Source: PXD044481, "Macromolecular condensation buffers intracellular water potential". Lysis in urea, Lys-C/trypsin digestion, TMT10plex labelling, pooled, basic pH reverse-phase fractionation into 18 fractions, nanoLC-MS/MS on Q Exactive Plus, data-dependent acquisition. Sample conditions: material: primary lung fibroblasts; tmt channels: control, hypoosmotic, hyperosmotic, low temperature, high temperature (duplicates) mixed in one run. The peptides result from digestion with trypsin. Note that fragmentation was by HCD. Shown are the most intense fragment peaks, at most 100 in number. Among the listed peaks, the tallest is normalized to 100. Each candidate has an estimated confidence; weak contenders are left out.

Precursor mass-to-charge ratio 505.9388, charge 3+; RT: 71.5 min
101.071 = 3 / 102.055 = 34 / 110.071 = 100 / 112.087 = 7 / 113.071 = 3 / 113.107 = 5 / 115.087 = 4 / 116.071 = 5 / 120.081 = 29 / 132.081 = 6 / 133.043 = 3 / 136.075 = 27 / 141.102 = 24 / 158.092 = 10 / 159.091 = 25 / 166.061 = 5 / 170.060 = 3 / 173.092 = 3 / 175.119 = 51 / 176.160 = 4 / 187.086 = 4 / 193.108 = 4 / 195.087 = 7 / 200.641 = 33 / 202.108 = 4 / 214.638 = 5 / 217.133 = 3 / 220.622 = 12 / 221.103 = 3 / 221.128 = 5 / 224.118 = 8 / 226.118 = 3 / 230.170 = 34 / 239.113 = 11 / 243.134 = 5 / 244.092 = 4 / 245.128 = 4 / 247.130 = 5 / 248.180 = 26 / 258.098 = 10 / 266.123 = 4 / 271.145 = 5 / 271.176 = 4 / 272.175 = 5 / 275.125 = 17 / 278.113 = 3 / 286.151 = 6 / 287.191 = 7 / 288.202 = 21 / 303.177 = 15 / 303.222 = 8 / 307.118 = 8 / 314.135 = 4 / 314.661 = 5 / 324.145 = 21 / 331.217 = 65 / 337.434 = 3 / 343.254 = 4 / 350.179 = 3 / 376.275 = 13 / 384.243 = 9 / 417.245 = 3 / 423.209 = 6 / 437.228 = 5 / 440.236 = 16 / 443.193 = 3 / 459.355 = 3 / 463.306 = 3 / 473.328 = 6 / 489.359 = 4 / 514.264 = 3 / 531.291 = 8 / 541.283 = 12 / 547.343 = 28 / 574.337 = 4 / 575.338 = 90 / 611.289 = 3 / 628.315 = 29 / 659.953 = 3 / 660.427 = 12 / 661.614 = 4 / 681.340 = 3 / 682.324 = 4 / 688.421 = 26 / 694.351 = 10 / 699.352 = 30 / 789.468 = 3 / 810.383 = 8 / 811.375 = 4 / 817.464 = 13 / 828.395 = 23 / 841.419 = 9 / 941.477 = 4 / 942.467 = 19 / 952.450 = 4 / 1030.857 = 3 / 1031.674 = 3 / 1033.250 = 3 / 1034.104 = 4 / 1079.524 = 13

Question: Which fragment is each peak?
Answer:
H immonium 110.071
b3 575.338
b1 331.217
y1 175.119
whole tag 230.170
E immonium 102.055
y6 699.352
F immonium 120.081
y5 628.315
a3 547.343
b4 688.421
y7 828.395
y3 440.236
y2 303.177
b5 817.464
y4 541.283
y3++ 220.622
a4 660.427
int(TH) 239.113
y1-NH3 158.092
a1 303.222
y7-H2O 810.383
R-NH3 immonium 112.087
y2-NH3 286.151
y3-NH3 423.209
y5++ 314.661
y4++ 271.145
int(LE) 243.134
int(HQ) 266.123
y6-NH3 682.324
y8 941.477
int(PF) 245.128
y7-NH3 811.375
Q immonium 101.071
y6-H2O 681.340
y6++ 350.179
y5-NH3 611.289
int(TH-H2O) 221.103
int(PF-CO) 217.133
a5 789.468

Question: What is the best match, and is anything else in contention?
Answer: [TMT6plex]-TPFLEASTHQR
Confidence: fairly high, 90%
Close rivals: none

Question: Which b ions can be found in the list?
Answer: b1, b3, b4 and b5.

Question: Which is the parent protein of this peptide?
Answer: Plasminogen activator inhibitor 1 (Serpine1, P22777), residues 200 to 210.

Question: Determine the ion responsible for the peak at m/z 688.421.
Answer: The peak at m/z 688.421 is assigned to b4, which represents the first 4 residues (TPFL), charge 1+.